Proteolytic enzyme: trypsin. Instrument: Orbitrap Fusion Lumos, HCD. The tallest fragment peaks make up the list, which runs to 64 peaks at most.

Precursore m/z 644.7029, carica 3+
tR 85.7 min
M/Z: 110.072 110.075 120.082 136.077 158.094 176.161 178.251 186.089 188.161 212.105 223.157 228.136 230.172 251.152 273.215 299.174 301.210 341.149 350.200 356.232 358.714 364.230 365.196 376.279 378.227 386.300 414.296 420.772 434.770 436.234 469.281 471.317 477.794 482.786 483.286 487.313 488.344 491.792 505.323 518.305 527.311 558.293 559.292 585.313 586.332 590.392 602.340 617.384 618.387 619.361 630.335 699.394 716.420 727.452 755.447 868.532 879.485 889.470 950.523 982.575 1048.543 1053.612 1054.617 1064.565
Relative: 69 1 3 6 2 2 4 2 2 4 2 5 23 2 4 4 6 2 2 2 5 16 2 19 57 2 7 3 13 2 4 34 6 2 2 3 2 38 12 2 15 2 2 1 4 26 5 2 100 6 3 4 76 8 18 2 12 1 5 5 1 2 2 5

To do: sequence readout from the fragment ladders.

The 3+ precursor at m/z 644.7029 corresponds to a neutral mass of 1931.087 Da.

Start at 19.018 (water plus a proton) and follow the y series from the C-terminus:
y1 376.279: +357.261 = K(+229.16)
y2 505.323: +129.044 = E
y3 619.361: +114.038 = N
y4 716.420: +97.059 = P
y5 879.485: +163.065 = Y
y6 950.523: +71.038 = A
y7 1064.565: +114.042 = N
Delta mass, final y ion to intact peptide (MH+): 867.53 = an open gap

Take a proton (1.007) as the start and read the b series from the N-terminus:
b1 301.210: +300.203 = A with the terminal +229.16
b2 414.296: +113.086 = L/I
b3 471.317: +57.021 = G
b4 618.387: +147.070 = F
b5 755.447: +137.060 = H
b6 868.532: +113.085 = L/I
b7 982.575: +114.043 = N
b8 1053.612: +71.037 = A

Spectrum assigned to [TMT6plex]-ALGFHLNAYPNEK[TMT6plex] (calc. 1931.067 Da). Caveat: nothing in these steps tells L from I.

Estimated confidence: 0.99
Marked peaks: [(110.072, "Imm-H"), (120.082, "Imm-F"), (136.077, "Imm-Y"), (158.094, "int(NA-CO)"), (186.089, "int(NA)"), (212.105, "int(PN)"), (223.157, "int(HL-CO)"), (228.136, "int(LN)"), (230.172, "tag ion"), (251.152, "int(HL)"), (273.215, "a1"), (299.174, "int(LNA)"), (301.210, "b1"), (341.149, "int(PNE)"), (350.200, "y4-NH3++"), (358.714, "y4++"), (365.196, "int(HLN)"), (376.279, "y1"), (378.227, "b5++"), (386.300, "a2"), (414.296, "b2"), (434.770, "b6++"), (436.234, "int(HLNA)"), (471.317, "b3"), (482.786, "b7-H2O++"), (483.286, "b7-H2O++ isotope"), (487.313, "y2-H2O"), (491.792, "b7++"), (505.323, "y2"), (518.305, "b8-H2O++"), (527.311, "b8++"), (590.392, "a4"), (602.340, "y3-NH3"), (618.387, "b4"), (619.361, "y3"), (699.394, "y4-NH3"), (716.420, "y4"), (727.452, "a5"), (755.447, "b5"), (868.532, "b6"), (879.485, "y5"), (950.523, "y6"), (982.575, "b7"), (1053.612, "b8"), (1054.617, "b8 isotope"), (1064.565, "y7")]